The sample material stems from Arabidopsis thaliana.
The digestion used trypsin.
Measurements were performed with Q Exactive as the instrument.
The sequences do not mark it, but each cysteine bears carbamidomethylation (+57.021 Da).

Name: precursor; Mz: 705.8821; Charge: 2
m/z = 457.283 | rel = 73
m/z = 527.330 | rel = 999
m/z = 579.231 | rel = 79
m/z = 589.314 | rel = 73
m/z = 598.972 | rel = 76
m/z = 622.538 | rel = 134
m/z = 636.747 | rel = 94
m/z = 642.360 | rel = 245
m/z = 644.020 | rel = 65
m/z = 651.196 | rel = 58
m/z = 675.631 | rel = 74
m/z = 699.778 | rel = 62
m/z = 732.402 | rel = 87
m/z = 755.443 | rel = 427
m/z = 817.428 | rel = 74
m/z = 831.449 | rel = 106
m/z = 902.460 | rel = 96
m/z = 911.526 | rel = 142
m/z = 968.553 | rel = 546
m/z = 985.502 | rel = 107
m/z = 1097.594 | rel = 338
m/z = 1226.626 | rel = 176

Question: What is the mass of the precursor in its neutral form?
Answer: The calculation (m/z − 1.00728) × 2 returns 1409.750 Da.

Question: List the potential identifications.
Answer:
1. LAEEGK[+27.9949]LDPVVGR, 90%

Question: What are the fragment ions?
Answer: y5 (527.330); y6 (642.360); y7 (755.443); y8 (911.526); y9 (968.553); y10 (1097.594); y11 (1226.626)

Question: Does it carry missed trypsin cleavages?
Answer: None were missed.

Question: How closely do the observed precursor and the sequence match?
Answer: We calculate m/z 705.8830, so the error is -1.3 ppm.

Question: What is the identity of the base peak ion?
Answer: mz=527.330; ion=y5; description=the last 5 residues (PVVGR), charge 1+

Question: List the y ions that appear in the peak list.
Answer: y5, y6, y7, y8, y9, y10 and y11.